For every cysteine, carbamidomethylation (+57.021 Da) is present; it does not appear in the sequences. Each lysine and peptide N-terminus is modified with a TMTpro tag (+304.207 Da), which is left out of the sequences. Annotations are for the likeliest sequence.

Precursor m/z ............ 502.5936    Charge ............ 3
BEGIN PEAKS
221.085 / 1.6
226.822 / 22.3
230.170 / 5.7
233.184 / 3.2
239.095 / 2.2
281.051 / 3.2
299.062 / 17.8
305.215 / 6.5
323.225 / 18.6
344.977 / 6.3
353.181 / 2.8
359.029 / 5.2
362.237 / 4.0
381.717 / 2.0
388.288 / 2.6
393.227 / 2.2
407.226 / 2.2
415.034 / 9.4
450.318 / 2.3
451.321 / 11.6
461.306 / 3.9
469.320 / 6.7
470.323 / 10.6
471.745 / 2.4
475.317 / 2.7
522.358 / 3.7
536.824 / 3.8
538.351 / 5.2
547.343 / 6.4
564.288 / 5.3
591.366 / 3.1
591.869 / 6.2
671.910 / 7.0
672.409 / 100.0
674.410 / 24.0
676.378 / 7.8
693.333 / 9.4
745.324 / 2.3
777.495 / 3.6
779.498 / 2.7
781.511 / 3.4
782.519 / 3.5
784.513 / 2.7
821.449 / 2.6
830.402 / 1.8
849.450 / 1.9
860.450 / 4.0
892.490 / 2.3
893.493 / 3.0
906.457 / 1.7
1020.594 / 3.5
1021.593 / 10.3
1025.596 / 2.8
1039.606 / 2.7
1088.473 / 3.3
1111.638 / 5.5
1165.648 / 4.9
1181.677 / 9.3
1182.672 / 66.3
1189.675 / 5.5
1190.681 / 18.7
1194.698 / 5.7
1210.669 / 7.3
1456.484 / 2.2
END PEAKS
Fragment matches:
* 305.215 = cleaved tag
* 407.226 = b4^2
* 471.745 = b5^2
* 547.343 = b2
* 564.288 = y4
* 676.378 = b3
* 693.333 = y5
* 830.402 = y6
* 1088.473 = y8
Top hit: LEEHEQFNR
ID confidence: 90%
Molecular formula: C59[13C]7H101N17[15N]2O21
Calculated monoisotopic mass: 1504.7595 Da
Precursor error: -0.3 ppm
Bond coverage: 5 of 8
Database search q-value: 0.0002
Order not fixed by the main ion series: Q6-R9

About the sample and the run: The digestion used trypsin. Instrument = Orbitrap Fusion Lumos.